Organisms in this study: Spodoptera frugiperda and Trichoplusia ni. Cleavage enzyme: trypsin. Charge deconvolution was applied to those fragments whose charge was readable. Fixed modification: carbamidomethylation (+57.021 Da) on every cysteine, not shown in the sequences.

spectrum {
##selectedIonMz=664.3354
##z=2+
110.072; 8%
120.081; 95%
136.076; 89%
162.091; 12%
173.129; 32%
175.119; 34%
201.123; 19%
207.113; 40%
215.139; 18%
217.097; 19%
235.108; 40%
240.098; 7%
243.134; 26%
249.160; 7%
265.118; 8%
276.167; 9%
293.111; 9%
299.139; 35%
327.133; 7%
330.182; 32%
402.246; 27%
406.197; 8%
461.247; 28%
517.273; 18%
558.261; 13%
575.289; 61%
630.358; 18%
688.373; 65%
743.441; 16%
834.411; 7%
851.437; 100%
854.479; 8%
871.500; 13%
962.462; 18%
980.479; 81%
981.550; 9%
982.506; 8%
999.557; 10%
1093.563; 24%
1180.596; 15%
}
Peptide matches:
#1 FSIEYLNGQTR, probability 99%
Modifications: none
Theoretical neutral mass: 1326.6568 Da
Precursor error: -0.4 ppm
Explained peaks: imm F 120.08, imm Y 136.08, int. SI-CO 173.13, y1 175.12, int. SI 201.12, a2 207.11, int. IE-CO 215.14, b2-H2O 217.10, b2 235.11, int. IE 243.13, int. EY-CO 265.12, y2 276.17, int. EY 293.11, b3-H2O 330.18, int. IEY 406.20, y4 461.25, y5-NH3 558.26, y5 575.29, y6 688.37, y7-NH3 834.41, y7 851.44, y8-H2O 962.46, y8 980.48, y9 1093.56, y10 1180.60